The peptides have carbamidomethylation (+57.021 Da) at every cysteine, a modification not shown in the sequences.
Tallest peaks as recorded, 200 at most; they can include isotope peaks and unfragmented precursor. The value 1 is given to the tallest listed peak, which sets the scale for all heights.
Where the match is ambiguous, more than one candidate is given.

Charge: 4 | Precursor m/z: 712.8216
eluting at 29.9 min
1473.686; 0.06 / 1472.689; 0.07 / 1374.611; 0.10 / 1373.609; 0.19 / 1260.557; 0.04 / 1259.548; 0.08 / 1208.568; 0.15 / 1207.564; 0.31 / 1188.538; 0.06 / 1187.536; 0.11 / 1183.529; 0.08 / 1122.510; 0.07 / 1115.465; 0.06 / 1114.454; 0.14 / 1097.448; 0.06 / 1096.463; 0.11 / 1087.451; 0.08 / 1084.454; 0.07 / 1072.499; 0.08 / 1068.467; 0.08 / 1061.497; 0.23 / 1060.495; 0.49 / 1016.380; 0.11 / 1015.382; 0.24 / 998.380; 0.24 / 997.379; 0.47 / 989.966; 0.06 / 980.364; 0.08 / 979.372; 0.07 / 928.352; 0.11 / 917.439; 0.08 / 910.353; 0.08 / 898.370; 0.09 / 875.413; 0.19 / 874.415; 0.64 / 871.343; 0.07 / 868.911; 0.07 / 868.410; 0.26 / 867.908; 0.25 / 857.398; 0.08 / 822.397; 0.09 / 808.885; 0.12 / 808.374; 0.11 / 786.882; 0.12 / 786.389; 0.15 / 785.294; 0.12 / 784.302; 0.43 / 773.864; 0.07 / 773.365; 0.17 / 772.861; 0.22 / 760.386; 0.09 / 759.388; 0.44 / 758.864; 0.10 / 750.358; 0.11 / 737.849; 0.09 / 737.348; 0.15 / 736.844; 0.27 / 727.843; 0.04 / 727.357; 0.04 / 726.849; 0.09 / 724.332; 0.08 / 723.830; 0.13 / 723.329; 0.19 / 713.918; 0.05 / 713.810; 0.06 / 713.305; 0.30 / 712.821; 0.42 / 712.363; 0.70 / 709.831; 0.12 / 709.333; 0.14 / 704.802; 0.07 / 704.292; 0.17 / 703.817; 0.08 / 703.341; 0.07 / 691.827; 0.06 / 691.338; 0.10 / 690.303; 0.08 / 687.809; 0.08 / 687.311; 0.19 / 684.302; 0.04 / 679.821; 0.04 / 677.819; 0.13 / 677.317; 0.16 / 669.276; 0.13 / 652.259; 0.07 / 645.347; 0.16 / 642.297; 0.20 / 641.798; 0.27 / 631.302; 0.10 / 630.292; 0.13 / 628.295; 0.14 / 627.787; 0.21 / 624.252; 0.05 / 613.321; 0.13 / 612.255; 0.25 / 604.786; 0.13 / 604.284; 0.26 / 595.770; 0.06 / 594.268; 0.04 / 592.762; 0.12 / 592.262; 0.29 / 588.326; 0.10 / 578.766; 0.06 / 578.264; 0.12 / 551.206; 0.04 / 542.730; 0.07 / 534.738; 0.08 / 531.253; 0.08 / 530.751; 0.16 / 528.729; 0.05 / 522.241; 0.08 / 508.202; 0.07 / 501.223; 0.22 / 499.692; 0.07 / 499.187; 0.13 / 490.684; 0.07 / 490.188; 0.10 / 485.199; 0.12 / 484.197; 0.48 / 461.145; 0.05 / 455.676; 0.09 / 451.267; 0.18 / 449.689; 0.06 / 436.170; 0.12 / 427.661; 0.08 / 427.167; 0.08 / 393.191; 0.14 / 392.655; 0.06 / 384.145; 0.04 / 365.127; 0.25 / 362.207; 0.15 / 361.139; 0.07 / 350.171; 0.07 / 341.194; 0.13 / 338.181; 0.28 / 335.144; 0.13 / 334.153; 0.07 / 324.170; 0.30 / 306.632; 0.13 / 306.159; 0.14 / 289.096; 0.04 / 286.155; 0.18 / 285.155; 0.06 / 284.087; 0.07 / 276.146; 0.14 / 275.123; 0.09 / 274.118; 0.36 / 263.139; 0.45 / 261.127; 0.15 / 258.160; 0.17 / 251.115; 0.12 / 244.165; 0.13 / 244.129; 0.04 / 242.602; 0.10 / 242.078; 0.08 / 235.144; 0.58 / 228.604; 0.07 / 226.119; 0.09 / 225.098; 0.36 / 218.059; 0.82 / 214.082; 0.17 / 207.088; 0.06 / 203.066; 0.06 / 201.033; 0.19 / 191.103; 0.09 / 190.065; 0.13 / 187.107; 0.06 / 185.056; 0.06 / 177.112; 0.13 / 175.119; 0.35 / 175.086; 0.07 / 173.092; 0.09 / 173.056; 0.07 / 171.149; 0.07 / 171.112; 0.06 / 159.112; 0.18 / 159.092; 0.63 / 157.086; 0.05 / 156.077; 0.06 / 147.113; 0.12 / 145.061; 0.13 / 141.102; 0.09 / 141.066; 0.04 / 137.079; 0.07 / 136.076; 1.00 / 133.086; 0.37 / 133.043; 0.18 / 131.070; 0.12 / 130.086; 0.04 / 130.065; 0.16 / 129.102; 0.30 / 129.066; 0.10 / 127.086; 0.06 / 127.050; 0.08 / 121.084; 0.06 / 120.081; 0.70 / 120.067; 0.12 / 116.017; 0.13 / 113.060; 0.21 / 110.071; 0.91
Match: HSVCQGDSGSVYVVWDNHAHHWVAT (prob. 99%)
Error: +0.0 ppm; Share of listed intensity explained: 37%; Cleavages seen: 18 of 24; Protein: Complement C1r subcomponent-like protein (C1RL, Q9NZP8); Taxon: Homo sapiens; Residues whose order the peaks leave open: H1-S2, N17-A19, H20-V23
Ions assigned: 120.067: y1 | 191.103: y2 | 750.358: y6 | 1072.499: y9 | 1187.536: y10 | 594.268: y10^2 | 1373.609: y11 | 687.311: y11^2 | 1472.689: y12 | 736.844: y12^2 | 786.389: y13^2 | 867.908: y14^2 | 917.439: y15^2 | 225.098: b2 | 324.170: b3 | 484.197: b4 | 242.602: b4^2 | 612.255: b5 | 306.632: b5^2 | 669.276: b6 | 335.144: b6^2 | 784.302: b7 | 392.655: b7^2 | 871.343: b8 | 436.170: b8^2 | 928.352: b9 | 1015.382: b10 | 508.202: b10^2 | 1114.454: b11 | 173.092: y2-H2O | 727.843: y12-H2O^2 | 207.088: b2-H2O | 306.159: b3-H2O | 652.259: b6-NH3 | 384.145: b7-NH3^2 | 427.167: b8-H2O^2 | 427.661: b8-NH3^2 | 910.353: b9-H2O | 455.676: b9-H2O^2 | 997.379: b10-H2O | 499.187: b10-H2O^2 | 1096.463: b11-H2O | 1097.448: b11-NH3 | 712.821: precursor^4 | 226.119: internal GSV-H2O | 244.129: internal GSV | 350.171: internal SVY | 362.207: internal VYV | 461.145: internal CQGD | 110.071: Imm-H | 133.043: Imm-C(cam) | 136.076: Imm-Y | 159.092: Imm-W | 137.079: Imm-Y isotope | 485.199: b4 isotope | 499.692: b10-H2O^2 isotope | 687.809: y11^2 isotope | 737.348: y12^2 isotope | 737.849: y12^2 2nd isotope | 868.410: y14^2 isotope | 868.911: y14^2 2nd isotope | 998.380: b10-H2O isotope | 1016.380: b10 isotope | 1115.465: b11 isotope | 1188.538: y10 isotope | 1374.611: y11 isotope | 1473.686: y12 isotope
Probably co-isolated: GCFWDNGHLYR (2+), giving 175.119: y1 | 218.059: b2 | 338.181: y2 | 365.127: b3 | 451.267: y3 | 551.206: b4 | 588.326: y4 | 645.347: y5 | 759.388: y6 | 874.415: y7 | 1060.495: y8 | 1207.564: y9

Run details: The biological source of the sample is Homo sapiens. Sample details: material: urine; clinical group: healthy; extract: protein fraction (ultrafiltration retentate, digested); fraction: fraction 7-9; method: LC-MS/MS, Q Exactive. Frag. method: HCD.